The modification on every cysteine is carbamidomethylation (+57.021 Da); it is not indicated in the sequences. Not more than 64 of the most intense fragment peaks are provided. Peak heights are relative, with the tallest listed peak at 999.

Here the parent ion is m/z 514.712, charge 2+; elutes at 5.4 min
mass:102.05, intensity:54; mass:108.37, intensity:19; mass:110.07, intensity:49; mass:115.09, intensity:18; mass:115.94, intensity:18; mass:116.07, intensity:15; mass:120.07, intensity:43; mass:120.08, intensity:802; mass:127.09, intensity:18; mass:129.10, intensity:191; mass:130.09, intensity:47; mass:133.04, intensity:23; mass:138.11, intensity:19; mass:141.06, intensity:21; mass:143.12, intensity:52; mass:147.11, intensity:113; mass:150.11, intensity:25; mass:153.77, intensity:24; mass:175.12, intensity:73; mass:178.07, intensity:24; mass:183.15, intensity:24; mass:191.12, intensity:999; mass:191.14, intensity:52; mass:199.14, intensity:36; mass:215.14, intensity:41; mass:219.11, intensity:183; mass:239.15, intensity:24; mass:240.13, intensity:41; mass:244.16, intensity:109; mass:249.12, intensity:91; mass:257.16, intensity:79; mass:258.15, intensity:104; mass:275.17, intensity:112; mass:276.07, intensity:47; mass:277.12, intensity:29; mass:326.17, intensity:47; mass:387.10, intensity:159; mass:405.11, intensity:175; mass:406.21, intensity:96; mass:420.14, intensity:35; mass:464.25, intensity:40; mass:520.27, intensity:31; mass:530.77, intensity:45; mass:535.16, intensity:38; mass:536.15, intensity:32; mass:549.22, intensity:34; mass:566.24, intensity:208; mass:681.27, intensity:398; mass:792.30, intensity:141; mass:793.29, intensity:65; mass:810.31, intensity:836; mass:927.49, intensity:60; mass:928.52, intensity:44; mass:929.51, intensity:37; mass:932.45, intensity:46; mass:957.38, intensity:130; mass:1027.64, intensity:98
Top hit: AFEDCMQK - very high, 99%
Formula: C42H65N11O15S2; Backbone bonds with an ion: 7 of 7; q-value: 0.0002; Precursor neutral mass: 1027.409 Da; Order not fixed by the main ion series: none
Fragment ions: 147.11 (y1 +K); 275.17 (y2 +Q); 406.21 (y3 +M); 566.24 (y4 +C); 681.27 (y5 +D); 810.31 (y6 +E); 957.38 (y7 +F); 219.11 (b2 +AF); 129.10 (y1-18); 130.09 (y1-17); 257.16 (y2-18); 258.15 (y2-17); 549.22 (y4-17); 792.30 (y6-18); 191.12 (a2); 249.12 (FE-28 internal); 276.07 (DC internal); 277.12 (FE internal); 387.10 (EDC-18 internal); 405.11 (EDC internal); 420.14 (CMQ internal); 535.16 (DCMQ internal); 102.05 (Imm-E); 120.08 (Imm-F); 133.04 (Imm-C(cam))

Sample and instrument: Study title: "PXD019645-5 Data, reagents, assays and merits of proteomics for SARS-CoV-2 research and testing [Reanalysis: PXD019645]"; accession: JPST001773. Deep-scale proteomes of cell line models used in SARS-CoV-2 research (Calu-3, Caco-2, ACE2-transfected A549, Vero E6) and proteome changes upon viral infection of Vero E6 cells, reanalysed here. Cell lysate digested and fractionated offline (about 48 fractions); fractions analysed by LC-MS/MS on an Orbitrap Fusion Lumos, processed with MaxQuant. Digestion protease: trypsin. Note that the instrument was Orbitrap Fusion Lumos.